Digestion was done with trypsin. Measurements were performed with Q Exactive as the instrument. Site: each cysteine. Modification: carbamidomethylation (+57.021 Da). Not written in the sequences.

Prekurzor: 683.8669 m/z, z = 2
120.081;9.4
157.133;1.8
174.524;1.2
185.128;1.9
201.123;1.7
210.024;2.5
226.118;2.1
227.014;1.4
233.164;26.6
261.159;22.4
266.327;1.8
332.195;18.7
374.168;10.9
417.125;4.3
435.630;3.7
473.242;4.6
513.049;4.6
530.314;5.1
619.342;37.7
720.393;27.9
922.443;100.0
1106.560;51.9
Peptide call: FLALSDTPFEVK - 0.90
Modified residues: none | Formula: C65H99N13O19 | Precursor mass error: +0.9 ppm | Explained intensity: 91% | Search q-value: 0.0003 | Observed mass: 1365.719 Da | Order not shown by the fragments: F1-L2, S5-D6, P8-K12
Ions assigned: 619.342 = y5, 720.393 = y6, 922.443 = y8, 1106.560 = y10, 261.159 = b2, 332.195 = b3, 233.164 = a2, 157.133 = int(LA-CO), 185.128 = int(LA), 201.123 = int(LS), 374.168 = int(PFE), 120.081 = imm F